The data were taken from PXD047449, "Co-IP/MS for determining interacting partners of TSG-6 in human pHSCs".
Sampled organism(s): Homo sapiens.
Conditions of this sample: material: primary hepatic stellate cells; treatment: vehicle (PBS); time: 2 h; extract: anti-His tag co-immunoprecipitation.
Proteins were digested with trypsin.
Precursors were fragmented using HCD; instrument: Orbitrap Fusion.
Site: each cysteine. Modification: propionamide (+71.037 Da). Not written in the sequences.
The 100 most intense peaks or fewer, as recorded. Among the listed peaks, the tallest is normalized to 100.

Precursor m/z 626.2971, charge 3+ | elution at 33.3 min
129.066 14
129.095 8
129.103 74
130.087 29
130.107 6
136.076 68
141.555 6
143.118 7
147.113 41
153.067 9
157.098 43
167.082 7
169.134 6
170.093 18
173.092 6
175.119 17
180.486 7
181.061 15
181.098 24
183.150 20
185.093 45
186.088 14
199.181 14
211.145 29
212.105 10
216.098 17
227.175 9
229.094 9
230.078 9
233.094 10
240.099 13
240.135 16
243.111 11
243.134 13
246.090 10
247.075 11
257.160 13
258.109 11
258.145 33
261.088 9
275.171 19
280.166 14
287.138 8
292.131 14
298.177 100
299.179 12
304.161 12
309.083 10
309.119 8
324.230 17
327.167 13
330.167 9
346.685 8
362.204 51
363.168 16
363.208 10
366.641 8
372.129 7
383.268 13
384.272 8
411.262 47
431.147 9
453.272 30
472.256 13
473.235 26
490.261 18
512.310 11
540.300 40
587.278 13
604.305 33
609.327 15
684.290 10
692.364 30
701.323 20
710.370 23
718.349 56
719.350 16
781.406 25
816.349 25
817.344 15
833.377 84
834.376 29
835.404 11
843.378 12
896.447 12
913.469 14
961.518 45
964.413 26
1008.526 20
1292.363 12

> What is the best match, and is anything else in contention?
SPLIESTANMDNNQSQK
P(correct): 0.99

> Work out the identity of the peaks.
| m/z | ion |
|---|---|
| 147.113 | y1+ |
| 275.171 | y2+ |
| 362.204 | y3+ |
| 490.261 | y4+ |
| 604.305 | y5+ |
| 718.349 | y6+ |
| 833.377 | y7+ |
| 964.413 | y8+ |
| 185.093 | b2+ |
| 298.177 | b3+ |
| 411.262 | b4+ |
| 540.300 | b5+ |
| 913.469 | b9+ |
| 129.103 | y1-H2O+ |
| 130.087 | y1-NH3+ |
| 257.160 | y2-H2O+ |
| 258.145 | y2-NH3+ |
| 173.092 | y3-NH3++ |
| 472.256 | y4-H2O+ |
| 473.235 | y4-NH3+ |
| 587.278 | y5-NH3+ |
| 701.323 | y6-NH3+ |
| 816.349 | y7-NH3+ |
| 167.082 | b2-H2O+ |
| 280.166 | b3-H2O+ |
| 609.327 | b6-H2O+ |
| 710.370 | b7-H2O+ |
| 781.406 | b8-H2O+ |
| 896.447 | b9-NH3+ |
| 157.098 | a2+ |
| 383.268 | a4+ |
| 512.310 | a5+ |
| 183.150 | internal PL-CO |
| 186.088 | internal AN |
| 199.181 | internal LI-CO |
| 211.145 | internal PL |
| 216.098 | internal QS |
| 227.175 | internal LI |
| 229.094 | internal NN |
| 230.078 | internal DN |
| 243.111 | internal NQ |
| 243.134 | internal IE |
| 246.090 | internal NM |
| 247.075 | internal MD |
| 287.138 | internal TAN |
| 324.230 | internal PLI |
| 330.167 | internal IES |
| 453.272 | internal PLIE |
| 130.107 | y1-H2O+ isotope |
| 299.179 | b3+ isotope |
| 363.208 | y3+ isotope |
| 719.350 | y6+ isotope |
| 834.376 | y7+ isotope |

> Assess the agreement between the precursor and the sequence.
Computed m/z 626.2950, giving +3.3 ppm error.

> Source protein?
Protein phosphatase 1 regulatory subunit 12A (PPP1R12A, O14974), residues 299 to 315.

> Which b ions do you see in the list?
b2, b3, b4, b5 and b9.